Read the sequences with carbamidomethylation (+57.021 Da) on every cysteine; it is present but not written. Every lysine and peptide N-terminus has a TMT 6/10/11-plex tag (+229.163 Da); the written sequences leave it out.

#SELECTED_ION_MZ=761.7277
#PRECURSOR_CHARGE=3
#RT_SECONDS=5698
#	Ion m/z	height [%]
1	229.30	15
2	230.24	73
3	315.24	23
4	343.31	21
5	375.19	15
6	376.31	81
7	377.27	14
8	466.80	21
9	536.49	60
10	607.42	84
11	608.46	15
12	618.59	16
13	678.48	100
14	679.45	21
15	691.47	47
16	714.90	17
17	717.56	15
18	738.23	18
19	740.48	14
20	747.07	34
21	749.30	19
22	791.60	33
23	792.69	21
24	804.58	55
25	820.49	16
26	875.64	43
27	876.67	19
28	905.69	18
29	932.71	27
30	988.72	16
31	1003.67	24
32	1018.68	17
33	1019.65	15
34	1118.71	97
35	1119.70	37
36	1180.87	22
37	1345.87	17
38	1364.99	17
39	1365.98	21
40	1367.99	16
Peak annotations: [(376.31, "y1"), (377.27, "y1 M+1"), (536.49, "y2"), (607.42, "y3"), (608.46, "y3 M+1"), (678.48, "y4"), (679.45, "y4 M+1"), (691.47, "b4"), (738.23, "b12-H2O++"), (740.48, "y12++"), (747.07, "b12++"), (791.60, "y5"), (792.69, "y5 M+1"), (804.58, "b5"), (875.64, "b6"), (876.67, "b6 M+1"), (932.71, "b7"), (1003.67, "b8"), (1118.71, "b9"), (1119.70, "b9 M+1"), (1345.87, "b11")]
Candidates:
1) PGCFIAGADINM[Oxidation]LAACK (prob. 99%)
PTMs: oxidation on M12 | Chemical formula: C93[13C]8H165N23[15N]2O28S3 | Calculated monoisotopic mass: 2282.1627 Da | Mass error: -0.6 ppm | Bonds covered: 12 of 16 | Protein's organism: Homo sapiens | Observed mass: 2282.161 Da | Order not fixed by the main ion series: P1-F4, I10-N11

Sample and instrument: This one is from Homo sapiens. Protease for the digest: trypsin. Run on Orbitrap Fusion, fragmented with HCD. Fragment m/z values are accurate only to about 0.5.